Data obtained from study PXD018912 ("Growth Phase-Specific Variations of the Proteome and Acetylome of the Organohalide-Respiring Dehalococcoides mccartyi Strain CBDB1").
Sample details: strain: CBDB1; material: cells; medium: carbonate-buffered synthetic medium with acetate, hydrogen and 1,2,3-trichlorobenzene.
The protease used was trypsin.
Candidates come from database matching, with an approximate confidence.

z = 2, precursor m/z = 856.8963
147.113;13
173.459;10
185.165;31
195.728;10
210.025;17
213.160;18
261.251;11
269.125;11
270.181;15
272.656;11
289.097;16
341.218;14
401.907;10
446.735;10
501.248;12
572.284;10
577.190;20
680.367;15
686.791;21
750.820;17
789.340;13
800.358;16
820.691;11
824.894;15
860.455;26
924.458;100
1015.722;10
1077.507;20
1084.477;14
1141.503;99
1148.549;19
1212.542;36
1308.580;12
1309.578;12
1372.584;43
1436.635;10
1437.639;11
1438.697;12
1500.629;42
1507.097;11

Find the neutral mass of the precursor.
1711.778 Da, calculated as (m/z − 1.00728) × 2.

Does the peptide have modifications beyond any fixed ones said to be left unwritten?
Yes, the peptide carries carbamidomethylation on C5, carbamidomethylation on C8 and oxidation on M10.

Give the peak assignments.
147.113  y1 +K
680.367  y6
924.458  y8 +PM(ox)
1084.477  y9 +C(cam)
1141.503  y10 +G
1212.542  y11 +A
1372.584  y12 +C(cam)
686.791  y12^2
1500.629  y14 +GA
750.820  y14^2
800.358  y15^2 +V
213.160  b2 +LV
270.181  b3 +G
341.218  b4 +A
501.248  b5 +C(cam)
572.284  b6 +A
789.340  b8 +GC(cam)
860.455  y8-CH4SO
1077.507  y10-CH4SO
1148.549  y11-CH4SO
1308.580  y12-CH4SO
1436.635  y14-CH4SO
185.165  a2
824.894  precursor-CH4SO^2
289.097  int GAC(cam)
1309.578  y12-CH4SO+i
1437.639  y14-CH4SO+i

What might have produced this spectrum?
1) LVGAC(cam)AGC(cam)PM(ox)STMTLK (prob. 90%)
2) LVGAC(cam)AGC(cam)PMSTM(ox)TLK (prob. 5%)
Positional isomers that this scan does not fully resolve.

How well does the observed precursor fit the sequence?
A theoretical m/z of 856.8956 puts the error at +0.9 ppm.